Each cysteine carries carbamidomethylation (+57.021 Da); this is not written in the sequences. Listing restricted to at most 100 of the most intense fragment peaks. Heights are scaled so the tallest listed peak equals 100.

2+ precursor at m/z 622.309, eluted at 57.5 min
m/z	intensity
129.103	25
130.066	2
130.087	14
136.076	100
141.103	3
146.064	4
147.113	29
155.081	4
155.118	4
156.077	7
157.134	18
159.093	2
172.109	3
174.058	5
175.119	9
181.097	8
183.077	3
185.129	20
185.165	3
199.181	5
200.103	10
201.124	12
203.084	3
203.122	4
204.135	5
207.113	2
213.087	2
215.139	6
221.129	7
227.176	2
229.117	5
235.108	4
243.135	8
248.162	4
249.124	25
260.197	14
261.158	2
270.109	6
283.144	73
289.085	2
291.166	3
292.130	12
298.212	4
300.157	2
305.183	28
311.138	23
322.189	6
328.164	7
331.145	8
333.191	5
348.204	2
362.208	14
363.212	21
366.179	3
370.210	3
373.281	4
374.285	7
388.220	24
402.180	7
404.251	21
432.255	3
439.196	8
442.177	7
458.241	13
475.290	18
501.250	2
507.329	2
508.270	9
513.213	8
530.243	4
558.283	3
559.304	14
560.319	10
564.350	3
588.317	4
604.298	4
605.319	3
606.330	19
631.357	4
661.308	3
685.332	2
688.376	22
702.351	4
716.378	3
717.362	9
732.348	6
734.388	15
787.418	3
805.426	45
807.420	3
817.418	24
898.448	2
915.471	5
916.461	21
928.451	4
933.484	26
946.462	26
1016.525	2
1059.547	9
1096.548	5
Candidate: FYQAQMAVGTK
Est. probability: 99%
Modifications: none
Chemical formula: C56H86N14O16S
Calculated monoisotopic mass: 1242.6067 Da
Explained intensity: 54%
Backbone bonds with an ion: 10 of 10
Species: Bombyx mori
Neutral mass: 1242.603 Da
Identified fragments: y_1-H2O (129.103), y_1-NH3 (130.087), immonium Y (136.076), y_1 (147.113), internal QA-CO (172.109), internal QA (200.103), internal MA (203.084), y_2 (248.162), a_2 (283.144), internal YQ (292.130), y_3 (305.183), b_2 (311.138), internal QAQ (328.164), internal AQM (331.145), internal AQMA (402.180), y_4 (404.251), b_3 (439.196), y_9-H2O++ (458.241), y_5 (475.290), y_6-H2O (588.317), y_6 (606.330), y_7-H2O (716.378), y_7-NH3 (717.362), y_7 (734.388), y_8-H2O (787.418), y_8 (805.426), y_9-H2O (915.471), y_9-NH3 (916.461), y_9 (933.484), y_10 (1096.548)

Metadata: Organism of origin: Bombyx mori. Conditions of this sample: material: whole animal; time: egg, freshly laid (white); stage: egg. Protease: trypsin. Spectra from Orbitrap Exploris 480, fragmentation method HCD.